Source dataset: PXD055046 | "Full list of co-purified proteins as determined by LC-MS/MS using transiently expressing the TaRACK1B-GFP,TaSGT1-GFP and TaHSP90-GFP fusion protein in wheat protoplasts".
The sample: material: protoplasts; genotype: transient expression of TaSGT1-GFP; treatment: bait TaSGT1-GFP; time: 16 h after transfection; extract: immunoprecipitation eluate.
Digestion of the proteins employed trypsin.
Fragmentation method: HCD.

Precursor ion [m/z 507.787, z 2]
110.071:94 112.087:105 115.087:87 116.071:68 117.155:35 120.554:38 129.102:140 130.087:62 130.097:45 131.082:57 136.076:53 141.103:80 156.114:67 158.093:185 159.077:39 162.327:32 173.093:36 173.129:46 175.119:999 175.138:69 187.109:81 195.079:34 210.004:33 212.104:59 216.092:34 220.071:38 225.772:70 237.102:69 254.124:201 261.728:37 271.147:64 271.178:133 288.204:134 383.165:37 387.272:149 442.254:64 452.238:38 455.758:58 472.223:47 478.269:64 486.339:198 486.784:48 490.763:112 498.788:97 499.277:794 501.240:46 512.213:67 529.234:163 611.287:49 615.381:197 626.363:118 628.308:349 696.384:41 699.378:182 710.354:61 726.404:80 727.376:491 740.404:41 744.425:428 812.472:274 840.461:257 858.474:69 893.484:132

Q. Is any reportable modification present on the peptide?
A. Modifications to report: none.

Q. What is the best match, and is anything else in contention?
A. NREEVVLR, probability 0.99

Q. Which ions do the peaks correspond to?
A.
| m/z | ion |
|---|---|
| 112.087 | imm. R-NH3 |
| 158.093 | y1-NH3 |
| 175.119 | y1 |
| 254.124 | b2-NH3 |
| 271.147 | b2 |
| 271.178 | y2-NH3 |
| 288.204 | y2 |
| 383.165 | b3-NH3 |
| 387.272 | y3 |
| 442.254 | y7-NH3++ |
| 486.339 | y4 |
| 498.788 | precursor-H2O++ |
| 499.277 | precursor-NH3++ |
| 501.240 | a4 |
| 512.213 | b4-NH3 |
| 529.234 | b4 |
| 611.287 | b5-NH3 |
| 615.381 | y5 |
| 628.308 | b5 |
| 699.378 | a6 |
| 710.354 | b6-NH3 |
| 726.404 | y6-H2O |
| 727.376 | b6 |
| 744.425 | y6 |
| 840.461 | b7 |